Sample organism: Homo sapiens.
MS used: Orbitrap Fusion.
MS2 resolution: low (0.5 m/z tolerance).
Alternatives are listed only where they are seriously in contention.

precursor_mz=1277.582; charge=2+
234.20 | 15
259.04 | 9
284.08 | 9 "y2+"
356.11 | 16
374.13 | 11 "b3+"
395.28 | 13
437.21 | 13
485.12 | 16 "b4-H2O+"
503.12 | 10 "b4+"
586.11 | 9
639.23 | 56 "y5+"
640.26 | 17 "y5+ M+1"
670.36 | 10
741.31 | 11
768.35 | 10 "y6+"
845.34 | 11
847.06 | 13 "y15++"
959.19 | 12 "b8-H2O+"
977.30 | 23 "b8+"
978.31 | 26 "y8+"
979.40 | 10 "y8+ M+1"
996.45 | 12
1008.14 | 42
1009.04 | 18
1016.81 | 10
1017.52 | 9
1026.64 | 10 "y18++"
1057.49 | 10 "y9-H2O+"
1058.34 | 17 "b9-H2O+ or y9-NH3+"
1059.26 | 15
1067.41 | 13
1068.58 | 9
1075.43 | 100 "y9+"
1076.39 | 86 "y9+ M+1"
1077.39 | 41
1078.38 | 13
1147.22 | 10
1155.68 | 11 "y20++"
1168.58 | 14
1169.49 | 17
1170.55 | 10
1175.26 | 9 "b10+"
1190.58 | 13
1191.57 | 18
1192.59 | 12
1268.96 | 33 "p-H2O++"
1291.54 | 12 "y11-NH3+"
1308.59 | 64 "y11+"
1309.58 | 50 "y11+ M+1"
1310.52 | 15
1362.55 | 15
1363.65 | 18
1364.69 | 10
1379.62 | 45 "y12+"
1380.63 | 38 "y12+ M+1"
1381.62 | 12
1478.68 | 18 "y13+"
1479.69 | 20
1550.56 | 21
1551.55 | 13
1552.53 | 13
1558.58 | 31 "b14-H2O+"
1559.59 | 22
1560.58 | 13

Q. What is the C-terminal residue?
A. Residue: lysine (K).

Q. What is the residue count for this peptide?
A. 22 residues long.

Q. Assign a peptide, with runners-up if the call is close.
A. EDEEEDDDVVAPK[Label:13C(6)15N(2)]PPIEPEEEK[Label:13C(6)15N(2)] [high, 99%]